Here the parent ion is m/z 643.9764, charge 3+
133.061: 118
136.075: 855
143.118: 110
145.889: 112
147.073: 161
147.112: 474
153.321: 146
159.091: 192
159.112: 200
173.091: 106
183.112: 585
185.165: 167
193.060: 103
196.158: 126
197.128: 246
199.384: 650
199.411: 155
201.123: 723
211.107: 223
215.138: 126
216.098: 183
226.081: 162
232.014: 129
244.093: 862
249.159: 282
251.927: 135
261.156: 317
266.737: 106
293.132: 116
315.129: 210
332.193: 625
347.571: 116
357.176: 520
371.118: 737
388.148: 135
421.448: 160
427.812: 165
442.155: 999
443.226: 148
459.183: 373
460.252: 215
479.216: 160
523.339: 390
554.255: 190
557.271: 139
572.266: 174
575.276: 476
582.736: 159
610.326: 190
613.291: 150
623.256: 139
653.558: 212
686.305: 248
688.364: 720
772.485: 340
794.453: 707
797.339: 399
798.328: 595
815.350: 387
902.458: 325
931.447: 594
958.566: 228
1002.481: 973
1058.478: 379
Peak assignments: y1 = 147.112, y2 = 261.156, y3 = 332.193, y4 = 460.252, y5 = 575.276, y6 = 688.364, y8 = 931.447, y9 = 1002.481, b3 = 388.148, b4 = 459.183, b5 = 572.266, b6 = 686.305, b7 = 815.350, y4-17 = 443.226, y5-18 = 557.271, b3-17 = 371.118, b4-17 = 442.155, b5-18 = 554.255, b7-18 = 797.339, b7-17 = 798.328, internal-NE-28 = 216.098, internal-NE-18 = 226.081, internal-NE = 244.093, internal-ADQ = 315.129, internal-INE = 357.176
Assignment: [Carbamidomethyl]-QSDAINELADQLDQANK (0.75) / QSD[Carbamidomethyl]AINELADQLDQANK (0.15)
Observed mass: 1928.907 Da

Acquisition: The sample comes from Schistosoma mansoni. The proteins had been digested by trypsin. What were the spectra measured on? Q Exactive HF.